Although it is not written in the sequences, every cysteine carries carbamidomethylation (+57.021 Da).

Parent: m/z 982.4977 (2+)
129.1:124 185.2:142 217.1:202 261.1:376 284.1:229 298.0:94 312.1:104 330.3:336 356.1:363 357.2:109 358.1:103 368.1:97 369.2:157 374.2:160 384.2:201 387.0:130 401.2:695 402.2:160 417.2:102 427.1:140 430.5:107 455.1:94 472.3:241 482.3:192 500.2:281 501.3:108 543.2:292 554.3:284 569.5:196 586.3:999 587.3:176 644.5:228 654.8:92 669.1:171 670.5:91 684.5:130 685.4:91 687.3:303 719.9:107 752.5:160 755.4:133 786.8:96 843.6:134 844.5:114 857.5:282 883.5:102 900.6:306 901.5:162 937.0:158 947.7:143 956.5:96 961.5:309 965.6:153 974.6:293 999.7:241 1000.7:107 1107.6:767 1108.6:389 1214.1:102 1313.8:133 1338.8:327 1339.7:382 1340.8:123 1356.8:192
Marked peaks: nothing assigned
First choice: unidentified
Measured neutral mass: 1962.981 Da

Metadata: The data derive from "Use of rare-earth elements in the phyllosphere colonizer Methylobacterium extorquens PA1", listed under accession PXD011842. The sample comes from Methylorubrum extorquens PA1. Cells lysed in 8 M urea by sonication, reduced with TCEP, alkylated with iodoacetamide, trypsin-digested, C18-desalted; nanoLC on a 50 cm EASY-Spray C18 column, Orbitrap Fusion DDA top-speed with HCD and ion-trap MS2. The sample: strain: PA1; material: bacterial cells. Protease: trypsin. Instrument: Orbitrap Fusion, HCD. MS2 resolution: low (0.5 m/z tolerance).